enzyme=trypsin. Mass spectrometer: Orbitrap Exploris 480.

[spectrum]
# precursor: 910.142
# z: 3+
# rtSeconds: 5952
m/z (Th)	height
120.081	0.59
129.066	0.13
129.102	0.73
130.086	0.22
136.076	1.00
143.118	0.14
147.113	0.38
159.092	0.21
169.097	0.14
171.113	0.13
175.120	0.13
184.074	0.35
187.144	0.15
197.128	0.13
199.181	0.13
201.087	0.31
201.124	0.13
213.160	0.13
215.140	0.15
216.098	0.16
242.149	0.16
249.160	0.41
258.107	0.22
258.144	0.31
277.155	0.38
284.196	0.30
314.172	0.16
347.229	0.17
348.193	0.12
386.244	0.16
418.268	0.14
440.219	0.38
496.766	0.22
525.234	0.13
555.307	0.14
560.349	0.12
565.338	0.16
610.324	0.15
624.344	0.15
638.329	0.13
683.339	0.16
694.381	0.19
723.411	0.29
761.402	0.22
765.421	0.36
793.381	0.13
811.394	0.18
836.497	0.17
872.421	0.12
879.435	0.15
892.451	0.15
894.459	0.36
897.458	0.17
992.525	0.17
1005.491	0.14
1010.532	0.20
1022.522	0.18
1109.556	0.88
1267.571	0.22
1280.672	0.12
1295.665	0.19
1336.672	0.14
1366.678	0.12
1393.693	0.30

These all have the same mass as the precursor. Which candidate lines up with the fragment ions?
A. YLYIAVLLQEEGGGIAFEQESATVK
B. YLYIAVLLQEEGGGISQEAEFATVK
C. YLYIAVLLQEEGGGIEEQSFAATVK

(B)

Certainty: confident, 99%
Fragment matches:
ion	m/z
Imm-F	120.081
y1-H2O	129.102
y1-NH3	130.086
Imm-Y	136.076
int AV-CO	143.118
y1	147.113
int AV	171.113
int EA	201.087
y4-NH3(2+)	201.124
int VL	213.160
int SQ	216.098
int LQ	242.149
a2	249.160
b2	277.155
y3	347.229
int YIA	348.193
y4	418.268
b3	440.219
y5	565.338
b5	624.344
y6	694.381
b6	723.411
y7	765.421
b7	836.497
y8	894.459
y9-NH3	1005.491
y9	1022.522
y10	1109.556
y13	1336.672
y14	1393.693
Apparently also in the isolation window: C(cam)PPAVIGTTLVEQVFNEDPMFKPAA [z=3] - y3 258.144, y4 386.244, y7 761.402, b9 897.458, b10 1010.532